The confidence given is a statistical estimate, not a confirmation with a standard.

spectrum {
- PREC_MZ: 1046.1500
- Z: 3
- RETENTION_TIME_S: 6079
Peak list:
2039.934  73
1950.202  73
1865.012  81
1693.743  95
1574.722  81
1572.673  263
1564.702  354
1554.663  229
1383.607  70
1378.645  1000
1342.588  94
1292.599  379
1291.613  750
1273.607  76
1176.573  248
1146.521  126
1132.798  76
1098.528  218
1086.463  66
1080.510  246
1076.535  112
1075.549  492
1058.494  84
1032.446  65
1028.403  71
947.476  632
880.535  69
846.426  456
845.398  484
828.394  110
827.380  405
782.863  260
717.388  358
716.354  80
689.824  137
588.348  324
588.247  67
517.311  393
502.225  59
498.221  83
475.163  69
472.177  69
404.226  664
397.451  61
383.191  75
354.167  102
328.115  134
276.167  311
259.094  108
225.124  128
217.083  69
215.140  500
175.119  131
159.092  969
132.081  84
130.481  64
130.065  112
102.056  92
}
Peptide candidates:
1. EIEESKEPGVEDTEWSN(+0.98)TQTEEAIQTR (probable, 90%)
Mods: deamidation on N17
Chemical formula: C130H202N34O56
Species: Homo sapiens
Residues whose order the peaks leave open: E1-S5, P8-V10, E11-D12
Annotated peaks:
- 102.056: a1
- 159.092: imm. W
- 175.119: y1
- 215.140: a2
- 217.083: int(ES)
- 225.124: b2-H2O
- 259.094: int(EE)
- 276.167: y2
- 354.167: b3-H2O
- 383.191: int(EPGV)
- 404.226: y3
- 475.163: int(EDTE)
- 498.221: int(PGVED)
- 517.311: y4
- 588.247: b5
- 588.348: y5
- 689.824: y12++
- 716.354: b6
- 717.388: y6
- 782.863: y13++
- 827.380: b7-H2O
- 845.398: b7
- 846.426: y7
- 947.476: y8
- 1058.494: y9-NH3
- 1075.549: y9
- 1080.510: b10-H2O
- 1086.463: b19-H2O++
- 1098.528: b10
- 1146.521: y20++
- 1176.573: y10
- 1273.607: y11-H2O
- 1291.613: y11
- 1342.588: b12
- 1378.645: y12
- 1554.663: b14-H2O
- 1564.702: y13
- 1572.673: b14
- 1693.743: y14

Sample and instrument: In terms of species, the sample is from Homo sapiens. The sample: strain: MCF7; material: cell line. Digestion protease: trypsin. Fragmentation method: HCD.